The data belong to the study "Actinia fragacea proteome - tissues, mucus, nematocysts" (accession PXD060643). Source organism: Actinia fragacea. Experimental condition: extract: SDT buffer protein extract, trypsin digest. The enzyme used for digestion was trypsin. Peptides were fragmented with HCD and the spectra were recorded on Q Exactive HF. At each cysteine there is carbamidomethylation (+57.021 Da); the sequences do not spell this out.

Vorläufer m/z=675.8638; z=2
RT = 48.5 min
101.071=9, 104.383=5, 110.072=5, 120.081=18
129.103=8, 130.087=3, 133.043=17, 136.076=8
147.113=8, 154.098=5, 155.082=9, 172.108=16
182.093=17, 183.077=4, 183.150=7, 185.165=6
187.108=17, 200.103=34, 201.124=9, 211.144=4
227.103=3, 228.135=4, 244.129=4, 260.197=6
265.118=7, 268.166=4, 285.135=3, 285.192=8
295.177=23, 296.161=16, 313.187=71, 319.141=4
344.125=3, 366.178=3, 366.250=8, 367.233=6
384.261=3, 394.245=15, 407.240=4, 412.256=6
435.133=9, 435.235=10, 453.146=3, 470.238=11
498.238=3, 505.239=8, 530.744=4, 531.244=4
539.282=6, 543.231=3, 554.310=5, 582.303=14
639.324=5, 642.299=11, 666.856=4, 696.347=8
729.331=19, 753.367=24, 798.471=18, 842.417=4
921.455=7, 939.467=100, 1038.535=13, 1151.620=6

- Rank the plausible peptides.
  QALVPISHFGGGPA
Confidence: 99%

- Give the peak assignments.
  y(2) = 187.108, y(3) = 244.129, y(6) = 505.239, y(7) = 642.299, y(8) = 729.331, y(9) = 842.417, y(10) = 939.467, y(10)++ = 470.238, y(11) = 1038.535, y(12) = 1151.620, b(2) = 200.103, b(3) = 313.187, b(4) = 412.256, y(10)-H2O = 921.455, b(2)-H2O = 182.093, b(2)-NH3 = 183.077, b(3)-H2O = 295.177, b(3)-NH3 = 296.161, b(4)-H2O = 394.245, a(1) = 101.071, a(2) = 172.108, a(3) = 285.192, a(4) = 384.261, precursor-H2O++ = 666.856, int. GP = 155.082, int. PI-CO = 183.150, int. IS = 201.124, int. PI = 211.144, int. HF = 285.135, int. FGGG = 319.141, int. PISH = 435.235, int. PISHF = 582.303, int. PISHFG = 639.324, imm. H = 110.072, imm. F = 120.081

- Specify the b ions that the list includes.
  b2, b3 and b4.

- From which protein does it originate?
  Scavenger receptor cysteine-rich type 1 protein M130-like (LOC116306028, A0A6P8IWY9, Actinia tenebrosa), residues 972 to 985; it is shared, with other genes numbering 2.